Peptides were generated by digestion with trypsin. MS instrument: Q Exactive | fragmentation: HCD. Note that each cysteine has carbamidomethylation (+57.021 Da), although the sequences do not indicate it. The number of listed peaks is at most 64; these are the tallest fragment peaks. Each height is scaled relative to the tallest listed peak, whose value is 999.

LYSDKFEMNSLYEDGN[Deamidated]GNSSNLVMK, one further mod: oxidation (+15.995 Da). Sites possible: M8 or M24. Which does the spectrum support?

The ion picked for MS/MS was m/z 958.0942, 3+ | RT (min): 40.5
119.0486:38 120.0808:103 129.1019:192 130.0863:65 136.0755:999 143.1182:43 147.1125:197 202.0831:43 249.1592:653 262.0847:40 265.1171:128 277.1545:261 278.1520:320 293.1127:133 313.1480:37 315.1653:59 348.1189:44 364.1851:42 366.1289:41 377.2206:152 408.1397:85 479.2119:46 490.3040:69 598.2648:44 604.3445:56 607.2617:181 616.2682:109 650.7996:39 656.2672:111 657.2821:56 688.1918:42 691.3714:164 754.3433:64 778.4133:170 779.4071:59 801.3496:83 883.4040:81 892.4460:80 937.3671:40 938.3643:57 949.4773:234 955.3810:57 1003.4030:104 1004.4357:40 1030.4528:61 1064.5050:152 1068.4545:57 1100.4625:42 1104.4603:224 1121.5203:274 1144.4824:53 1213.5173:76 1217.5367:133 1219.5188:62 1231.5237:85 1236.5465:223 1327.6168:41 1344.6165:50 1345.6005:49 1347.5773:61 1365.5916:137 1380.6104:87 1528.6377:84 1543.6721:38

Agreement with y2+ at 278.1520, y9+ at 949.4773 and y11+ at 1121.5203 is found for M8 but not for M24. The modification resides on M8; written in full, LYSDKFEM[Oxidation]NSLYEDGN[Deamidated]GNSSNLVMK.

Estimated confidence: almost certain, 99%
Assignments: 147.11 [y1+], 278.15 [y2+], 377.22 [y3+], 490.30 [y4+], 604.34 [y5+], 691.37 [y6+], 778.41 [y7+], 892.45 [y8+], 949.48 [y9+], 1064.51 [y10+], 1121.52 [y11+], 1236.55 [y12+], 1365.59 [y13+], 1528.64 [y14+], 277.15 [b2+], 364.19 [b3+], 479.21 [b4+], 883.40 [b7+], 1030.45 [b8+], 1144.48 [b9+], 1231.52 [b10+], 616.27 [b10++], 1344.62 [b11+], 754.34 [b12++], 129.10 [y1-H2O+], 130.09 [y1-NH3+], 1219.52 [y12-NH3+], 1347.58 [y13-H2O+], 1213.52 [b10-H2O+], 607.26 [b10-H2O++], 249.16 [a2+], 202.08 [internal NS], 262.08 [internal M[Oxidation]N], 265.12 [internal YE-CO], 293.11 [internal YE], 315.17 [internal NSL], 348.12 [internal YSD-H2O], 366.13 [internal YSD], 408.14 [internal YED], 120.08 [immonium F], 136.08 [immonium Y]